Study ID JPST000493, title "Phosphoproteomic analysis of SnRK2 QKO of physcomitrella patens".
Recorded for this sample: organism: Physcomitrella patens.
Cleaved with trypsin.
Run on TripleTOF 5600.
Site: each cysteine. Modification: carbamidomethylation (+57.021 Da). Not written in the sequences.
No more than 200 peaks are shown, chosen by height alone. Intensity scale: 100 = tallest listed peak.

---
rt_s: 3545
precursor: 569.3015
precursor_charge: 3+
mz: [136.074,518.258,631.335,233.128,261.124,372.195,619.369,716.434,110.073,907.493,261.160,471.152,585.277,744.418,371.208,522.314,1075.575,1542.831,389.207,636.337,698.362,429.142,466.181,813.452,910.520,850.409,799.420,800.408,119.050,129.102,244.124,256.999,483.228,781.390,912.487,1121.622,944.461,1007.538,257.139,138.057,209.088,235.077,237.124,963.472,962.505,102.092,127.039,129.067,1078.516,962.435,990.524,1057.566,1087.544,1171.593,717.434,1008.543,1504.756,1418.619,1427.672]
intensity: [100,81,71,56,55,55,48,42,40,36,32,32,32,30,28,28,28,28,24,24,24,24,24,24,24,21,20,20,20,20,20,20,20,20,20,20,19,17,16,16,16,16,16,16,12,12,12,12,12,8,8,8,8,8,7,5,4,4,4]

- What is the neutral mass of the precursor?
  1704.883 Da, where the mass equals 3 times (m/z − 1.00728).

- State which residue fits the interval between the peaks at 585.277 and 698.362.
  The difference is 113.085, which corresponds to leucine or isoleucine (L/I), residue mass 113.084.

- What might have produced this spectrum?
  YGINHITYLIEQNK (prob. 0.99)

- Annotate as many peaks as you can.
  immonium H (110.073), y1-H2O (129.102), immonium Y (136.074), y2-NH3 (244.124), y2 (261.160), y3-NH3 (372.195), y3 (389.207), y4 (518.258), b5 (585.277), y5 (631.335), b6 (698.362), y6 (744.418), b7-H2O (781.390), b7 (799.420), y7 (907.493), b8-H2O (944.461), y8-H2O (990.524), b9-H2O (1057.566), b9 (1075.575), y9 (1121.622), b10-NH3 (1171.593), y13 (1542.831)

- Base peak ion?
  m/z 136.074 is assigned as immonium Y, that is, the immonium ion of tyrosine.

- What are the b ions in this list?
  b5, b6, b7 and b9.

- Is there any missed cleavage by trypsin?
  There are none.